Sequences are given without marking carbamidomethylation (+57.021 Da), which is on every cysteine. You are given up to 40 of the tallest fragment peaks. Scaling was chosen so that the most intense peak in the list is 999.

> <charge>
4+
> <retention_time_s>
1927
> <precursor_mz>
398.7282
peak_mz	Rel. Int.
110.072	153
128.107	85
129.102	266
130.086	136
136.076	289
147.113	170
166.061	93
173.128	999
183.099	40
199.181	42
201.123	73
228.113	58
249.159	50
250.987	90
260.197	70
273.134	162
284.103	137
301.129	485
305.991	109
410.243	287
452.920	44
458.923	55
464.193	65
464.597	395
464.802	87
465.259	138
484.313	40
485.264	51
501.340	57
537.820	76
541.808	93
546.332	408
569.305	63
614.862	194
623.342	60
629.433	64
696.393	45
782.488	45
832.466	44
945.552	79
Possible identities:
#1 SIYHYGNKKQLLK [secure]
Calculated monoisotopic mass: 1590.8882 Da
Precursor mass error: -2.8 ppm
Intensity explained: 77%
Stretches of unproven order: S1-I2, G6-K8, Q10-L11
Peak assignments: 110.072 [Imm-H] | 129.102 [y1-H2O] | 130.086 [y1-NH3] | 136.076 [Imm-Y] | 147.113 [y1] | 173.128 [a2] | 201.123 [b2] | 260.197 [y2] | 273.134 [YH-CO internal] | 301.129 [YH internal] | 410.243 [y10^3] | 464.193 [YHY internal] | 464.597 [y11^3] | 464.802 [y8^2] | 484.313 [y4-NH3] | 501.340 [y4] | 537.820 [y9-NH3^2] | 546.332 [y9^2] | 614.862 [y10^2] | 629.433 [y5] | 696.393 [y11^2]

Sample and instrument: The origin of the sample is Homo sapiens. For digestion, trypsin was used. For these spectra the fragmentation method was HCD.